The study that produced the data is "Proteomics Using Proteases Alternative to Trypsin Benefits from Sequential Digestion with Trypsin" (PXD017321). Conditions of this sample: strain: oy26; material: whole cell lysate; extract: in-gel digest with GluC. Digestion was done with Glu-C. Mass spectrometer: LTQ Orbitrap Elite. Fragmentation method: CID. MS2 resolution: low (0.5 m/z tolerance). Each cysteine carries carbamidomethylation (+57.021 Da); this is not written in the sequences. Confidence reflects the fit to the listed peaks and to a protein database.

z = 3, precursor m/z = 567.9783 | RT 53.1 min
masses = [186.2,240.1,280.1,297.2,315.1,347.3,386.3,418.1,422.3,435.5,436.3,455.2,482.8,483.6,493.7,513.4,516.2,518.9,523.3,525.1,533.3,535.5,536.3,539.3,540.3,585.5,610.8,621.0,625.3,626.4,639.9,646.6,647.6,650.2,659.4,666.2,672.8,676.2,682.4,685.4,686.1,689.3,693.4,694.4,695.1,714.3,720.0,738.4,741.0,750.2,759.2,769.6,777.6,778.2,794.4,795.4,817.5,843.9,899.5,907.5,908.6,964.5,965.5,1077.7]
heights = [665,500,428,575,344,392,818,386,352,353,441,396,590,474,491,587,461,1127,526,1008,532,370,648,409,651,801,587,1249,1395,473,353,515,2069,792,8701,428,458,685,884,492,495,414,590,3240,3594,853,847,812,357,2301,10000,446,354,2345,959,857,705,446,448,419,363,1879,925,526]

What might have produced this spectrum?
GKEAPAAIGLTKMSAKE
Probability: 99%

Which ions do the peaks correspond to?
y15++	759.2
y14++	694.4
b16++	778.2
y9	964.5
b7	625.3
y7	794.4
y9 iso1	965.5
b15++	714.3
b4	386.3
b8	738.4
b2	186.2
b6-H2O	536.3
y9++	482.8
y6	693.4
y10	1077.7
b7 iso1	626.4
y8	907.5
y10++	539.3
b3	315.1

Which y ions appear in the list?
y6, y7, y8, y9, y10, y14 and y15.

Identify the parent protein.
Translation machinery-associated protein 20 (tma20, P87313), residues 139 to 155.